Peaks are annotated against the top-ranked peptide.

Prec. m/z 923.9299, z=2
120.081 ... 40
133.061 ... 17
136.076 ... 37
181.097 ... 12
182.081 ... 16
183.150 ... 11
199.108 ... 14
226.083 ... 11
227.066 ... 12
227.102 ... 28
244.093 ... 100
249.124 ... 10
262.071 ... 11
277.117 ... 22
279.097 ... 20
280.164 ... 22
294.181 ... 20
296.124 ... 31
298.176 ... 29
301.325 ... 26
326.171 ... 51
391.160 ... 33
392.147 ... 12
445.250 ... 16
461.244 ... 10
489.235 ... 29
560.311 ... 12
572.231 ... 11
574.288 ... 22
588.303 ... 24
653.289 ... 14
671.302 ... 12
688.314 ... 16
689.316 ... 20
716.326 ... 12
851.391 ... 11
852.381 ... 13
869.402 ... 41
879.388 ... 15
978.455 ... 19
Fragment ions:
120.081,imm. F
136.076,imm. Y
181.097,internal PT-18
182.081,y1
199.108,internal PT
226.083,b2-18
227.066,b2-17
227.102,internal PE
244.093,b2
249.124,internal FE-28
277.117,internal FE
279.097,y2-17
280.164,internal VPT-18
296.124,y2
298.176,internal VPT
326.171,internal PEV
391.160,b3
489.235,internal PEVY
572.231,y4
574.288,internal PTVFE
588.303,internal PEVYV
653.289,y5-18
671.302,y5
716.326,b6
851.391,y7-18
852.381,y7-17
869.402,y7
879.388,b7
978.455,b8
ID: DQFPEVYVPTVFENY
ID confidence: confident, 99%
Mods: none
Molecular formula: C88H119N17O27
Theoretical neutral mass: 1845.8461 Da
Precursor error: -0.5 ppm
Matched intensity: 81%
Measured neutral mass: 1845.845 Da
Specificity: one end was not made by the enzyme
Order not shown by the fragments: D1-Q2, P4-V6, P9-T10, F12-E13

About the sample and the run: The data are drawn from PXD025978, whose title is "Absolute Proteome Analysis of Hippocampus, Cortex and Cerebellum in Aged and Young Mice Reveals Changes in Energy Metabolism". Species of origin: Mus musculus. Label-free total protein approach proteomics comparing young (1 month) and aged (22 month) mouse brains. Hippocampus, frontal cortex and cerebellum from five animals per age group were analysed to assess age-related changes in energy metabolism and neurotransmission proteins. The enzyme used for digestion was trypsin. Run on Q Exactive HF, fragmented with HCD.